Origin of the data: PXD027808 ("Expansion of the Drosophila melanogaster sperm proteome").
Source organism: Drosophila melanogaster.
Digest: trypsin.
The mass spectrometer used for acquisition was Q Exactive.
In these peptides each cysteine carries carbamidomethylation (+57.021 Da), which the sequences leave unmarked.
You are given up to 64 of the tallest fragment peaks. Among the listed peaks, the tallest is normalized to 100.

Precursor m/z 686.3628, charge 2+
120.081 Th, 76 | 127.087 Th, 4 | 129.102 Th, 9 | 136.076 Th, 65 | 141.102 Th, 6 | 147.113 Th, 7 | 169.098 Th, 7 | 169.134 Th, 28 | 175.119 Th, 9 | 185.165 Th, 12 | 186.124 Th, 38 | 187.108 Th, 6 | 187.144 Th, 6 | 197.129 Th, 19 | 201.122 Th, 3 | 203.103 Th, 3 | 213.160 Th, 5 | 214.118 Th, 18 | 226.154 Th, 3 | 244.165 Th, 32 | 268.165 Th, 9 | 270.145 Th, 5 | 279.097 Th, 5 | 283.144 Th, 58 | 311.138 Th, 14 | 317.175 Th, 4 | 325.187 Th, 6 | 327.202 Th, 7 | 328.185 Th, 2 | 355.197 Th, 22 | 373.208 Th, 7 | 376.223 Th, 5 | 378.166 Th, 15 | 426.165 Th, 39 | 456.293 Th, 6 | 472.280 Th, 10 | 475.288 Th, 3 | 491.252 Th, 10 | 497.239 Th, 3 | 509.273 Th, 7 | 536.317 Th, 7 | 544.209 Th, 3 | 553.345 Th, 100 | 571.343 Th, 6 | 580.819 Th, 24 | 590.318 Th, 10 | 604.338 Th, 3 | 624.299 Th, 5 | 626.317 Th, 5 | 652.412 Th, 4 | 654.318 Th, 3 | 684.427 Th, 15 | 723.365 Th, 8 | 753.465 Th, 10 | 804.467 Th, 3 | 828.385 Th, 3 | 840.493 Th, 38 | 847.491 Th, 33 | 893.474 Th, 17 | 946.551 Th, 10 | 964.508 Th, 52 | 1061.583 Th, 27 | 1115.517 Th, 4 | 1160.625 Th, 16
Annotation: 147.113 y1 +K, 244.165 y2 +P, 373.208 y3 +E, 472.280 y4 +V, 571.343 y5 +V, 684.427 y6 +L, 847.491 y7 +Y, 946.551 y8 +V, 1061.583 y9 +D, 311.138 b2 +FY, 426.165 b3 +D, 129.102 y1-18, 226.154 y2-18, 355.197 y3-18, 283.144 a2, 185.165 int. LV-28, 213.160 int. LV, 279.097 int. YD, 328.185 int. VVE, 376.223 int. VYL, 378.166 int. YDV, 475.288 int. VYLV, 491.252 int. DVYL, 120.081 immonium F, 136.076 immonium Y
First choice: FYDVYLVVEPK (prob. 99%)
Modifications: none | Precursor mass error: -0.8 ppm | Explained intensity: 49% | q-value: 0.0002 | Protein: Male fertility factor kl5 (kl-5, Q5LJN5) | Organism: Drosophila melanogaster | Measured neutral mass: 1370.711 Da | Order not fixed by the main ion series: F1-Y2